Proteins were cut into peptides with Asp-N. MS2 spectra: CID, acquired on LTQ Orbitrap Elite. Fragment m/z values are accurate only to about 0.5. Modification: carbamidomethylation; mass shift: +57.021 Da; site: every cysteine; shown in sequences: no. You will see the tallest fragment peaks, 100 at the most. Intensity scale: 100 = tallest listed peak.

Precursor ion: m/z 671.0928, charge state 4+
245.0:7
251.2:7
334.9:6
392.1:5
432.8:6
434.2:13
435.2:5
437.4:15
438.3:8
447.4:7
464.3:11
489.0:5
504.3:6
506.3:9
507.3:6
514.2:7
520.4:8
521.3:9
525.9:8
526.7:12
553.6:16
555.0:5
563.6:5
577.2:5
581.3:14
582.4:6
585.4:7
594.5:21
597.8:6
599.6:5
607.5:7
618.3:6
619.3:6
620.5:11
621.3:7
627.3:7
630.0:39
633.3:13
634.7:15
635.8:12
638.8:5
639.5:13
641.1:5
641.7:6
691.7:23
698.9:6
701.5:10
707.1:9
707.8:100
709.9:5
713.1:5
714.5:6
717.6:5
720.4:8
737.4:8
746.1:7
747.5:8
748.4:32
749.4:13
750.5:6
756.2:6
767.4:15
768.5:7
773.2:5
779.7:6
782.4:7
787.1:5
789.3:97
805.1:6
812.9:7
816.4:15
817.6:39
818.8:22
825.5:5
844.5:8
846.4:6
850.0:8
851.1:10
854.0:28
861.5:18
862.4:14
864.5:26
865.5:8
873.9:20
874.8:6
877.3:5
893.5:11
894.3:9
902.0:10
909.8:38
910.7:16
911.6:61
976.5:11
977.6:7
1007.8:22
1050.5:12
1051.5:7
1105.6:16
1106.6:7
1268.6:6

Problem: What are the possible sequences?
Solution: DLKLDYLDEYLIHWPVSFKTGE (prob. 99%)

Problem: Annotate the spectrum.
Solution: 434.2: y4; 581.3: y5 +F; 767.4: y7 +VS; 864.5: y8 +P; 432.8: y8 2+; 1050.5: y9 +W; 594.5: y10 2+ +H; 707.8: y12 2+ +LI; 789.3: y13 2+ +Y; 585.4: b5; 748.4: b6 +Y; 861.5: b7 +L; 976.5: b8 +D; 1105.6: b9 +E; 553.6: b9 2+; 1268.6: b10 +Y; 691.7: b11 2+ +L; 816.4: b13 2+ +IH; 909.8: b14 2+ +W; 1007.8: b16 2+ +PV; 902.0: y15-H2O 2+; 435.2: y4 13C; 582.4: y5 13C; 768.5: y7 13C; 865.5: y8 13C; 977.6: b8 13C; 1051.5: y9 13C

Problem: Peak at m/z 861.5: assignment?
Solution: That's b7 at m/z 861.5, in other words the first 7 residues (DLKLDYL), charge 1+.

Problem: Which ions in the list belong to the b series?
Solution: b5, b6, b7, b8, b9, b10, b11, b13, b14 and b16.